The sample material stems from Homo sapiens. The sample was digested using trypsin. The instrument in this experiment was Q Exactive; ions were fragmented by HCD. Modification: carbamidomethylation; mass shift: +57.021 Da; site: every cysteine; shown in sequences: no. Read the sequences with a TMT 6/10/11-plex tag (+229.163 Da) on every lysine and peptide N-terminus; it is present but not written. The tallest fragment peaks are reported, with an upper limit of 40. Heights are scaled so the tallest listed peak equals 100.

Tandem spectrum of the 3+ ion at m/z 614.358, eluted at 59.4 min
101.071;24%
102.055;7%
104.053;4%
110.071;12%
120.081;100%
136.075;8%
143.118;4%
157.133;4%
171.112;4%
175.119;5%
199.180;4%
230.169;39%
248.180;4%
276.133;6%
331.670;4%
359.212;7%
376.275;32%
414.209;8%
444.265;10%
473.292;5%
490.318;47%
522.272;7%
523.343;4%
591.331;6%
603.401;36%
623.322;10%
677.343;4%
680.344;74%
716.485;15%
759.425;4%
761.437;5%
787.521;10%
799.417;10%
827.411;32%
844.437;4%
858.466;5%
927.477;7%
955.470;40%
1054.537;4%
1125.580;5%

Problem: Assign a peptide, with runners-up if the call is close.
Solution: EYTGFQVALLNK, confident, 99%

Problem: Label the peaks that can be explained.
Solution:
120.081	Imm-F
680.344	b4
490.318	y2
955.470	b6
230.169	whole tag
603.401	y3
827.411	b5
376.275	y1
101.071	Imm-Q
716.485	y4
787.521	y5
623.322	b3
799.417	a5
136.075	Imm-Y
102.055	Imm-E
522.272	b2
927.477	a6
359.212	b1
276.133	int(FQ)
1125.580	b8
473.292	y2-NH3
143.118	int(VA-CO)
1054.537	b7
171.112	int(VA)

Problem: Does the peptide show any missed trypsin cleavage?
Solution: None present.

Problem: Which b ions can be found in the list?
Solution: b1, b2, b3, b4, b5, b6, b7 and b8.